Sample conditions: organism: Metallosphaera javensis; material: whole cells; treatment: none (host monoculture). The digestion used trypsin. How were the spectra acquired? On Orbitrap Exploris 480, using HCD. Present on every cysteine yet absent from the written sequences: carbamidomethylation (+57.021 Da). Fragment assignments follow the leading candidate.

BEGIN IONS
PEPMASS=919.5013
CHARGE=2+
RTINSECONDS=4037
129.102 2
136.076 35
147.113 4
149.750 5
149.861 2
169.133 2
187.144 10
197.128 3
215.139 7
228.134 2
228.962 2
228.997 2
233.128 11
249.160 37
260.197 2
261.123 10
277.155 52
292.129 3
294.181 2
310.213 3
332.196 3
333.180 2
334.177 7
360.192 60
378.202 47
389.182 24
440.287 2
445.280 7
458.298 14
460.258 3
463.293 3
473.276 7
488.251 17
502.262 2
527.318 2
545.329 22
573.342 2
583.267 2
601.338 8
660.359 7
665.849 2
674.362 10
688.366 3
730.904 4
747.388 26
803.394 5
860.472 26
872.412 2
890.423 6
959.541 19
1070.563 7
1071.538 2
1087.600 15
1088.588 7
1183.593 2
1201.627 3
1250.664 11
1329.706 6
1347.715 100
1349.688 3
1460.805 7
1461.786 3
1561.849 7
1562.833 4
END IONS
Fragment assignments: {"y1-H2O": 129.102, "Y immonium": 136.076, "y1": 147.113, "LT-CO internal": 187.144, "LT-H2O internal": 197.128, "LT internal": 215.139, "QV internal": 228.134, "PY-CO internal": 233.128, "a2": 249.160, "y2": 260.197, "PY internal": 261.123, "b2": 277.155, "YQ internal": 292.129, "b3-H2O": 360.192, "b3": 378.202, "PYQ internal": 389.182, "y4-H2O": 440.287, "y4": 458.298, "b4-H2O": 473.276, "PYQV internal": 488.251, "LPYQ internal": 502.262, "y5-H2O": 527.318, "y5": 545.329, "PYQVI internal": 601.338, "y6": 660.359, "y12-NH3 2+": 665.849, "y12 2+": 674.362, "PYQVIS internal": 688.366, "y13 2+": 730.904, "y7": 747.388, "y8": 860.472, "y9": 959.541, "y10": 1087.600, "y11": 1250.664, "y12-H2O": 1329.706, "y12": 1347.715, "y13": 1460.805, "y14": 1561.849}
Candidate peptides:
1. YLTLPYQVISDSPTIK (confidence 0.99)
Modifications: none
Elemental formula: C86H136N18O26
Monoisotopic mass: 1836.9873 Da
Precursor mass error: +0.4 ppm
Share of listed intensity explained: 87%
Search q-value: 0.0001
Observed mass: 1836.988 Da
Residues whose order the peaks leave open: Y1-L2, P13-T14